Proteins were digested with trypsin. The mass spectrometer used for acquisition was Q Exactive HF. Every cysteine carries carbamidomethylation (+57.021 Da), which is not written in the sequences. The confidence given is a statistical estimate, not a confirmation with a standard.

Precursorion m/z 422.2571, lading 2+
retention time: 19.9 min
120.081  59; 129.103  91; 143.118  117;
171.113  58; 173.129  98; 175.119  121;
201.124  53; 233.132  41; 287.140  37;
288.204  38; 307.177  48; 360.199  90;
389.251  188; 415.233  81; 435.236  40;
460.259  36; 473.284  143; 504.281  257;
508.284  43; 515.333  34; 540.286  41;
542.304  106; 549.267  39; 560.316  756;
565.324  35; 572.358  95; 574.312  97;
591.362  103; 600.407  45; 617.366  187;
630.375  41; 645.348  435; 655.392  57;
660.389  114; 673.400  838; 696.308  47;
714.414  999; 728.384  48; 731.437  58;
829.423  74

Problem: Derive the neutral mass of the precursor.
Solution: M = (m/z − 1.00728) × 2 = 842.500 Da.

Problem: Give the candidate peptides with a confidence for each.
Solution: {"GILSIQGR": "confident, 99%"}

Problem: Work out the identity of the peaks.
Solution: 175.119 -> y1, 360.199 -> y3, 473.284 -> y4, 560.316 -> y5, 673.400 -> y6, 171.113 -> b2, 542.304 -> y5-H2O, 655.392 -> y6-H2O, 143.118 -> a2

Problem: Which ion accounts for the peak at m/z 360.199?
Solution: m/z 360.199 is y3: the last 3 residues (QGR), charge 1+.

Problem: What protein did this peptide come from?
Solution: CobW C-terminal domain-containing protein (PPAR00522_LOCUS6472, A0A7S0YDA2, Polytomella parva), residues 409 to 416.

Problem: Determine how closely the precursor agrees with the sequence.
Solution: Against the calculated m/z of 422.2560, the error is +2.7 ppm.

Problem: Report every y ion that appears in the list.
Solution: y1, y3, y4, y5 and y6.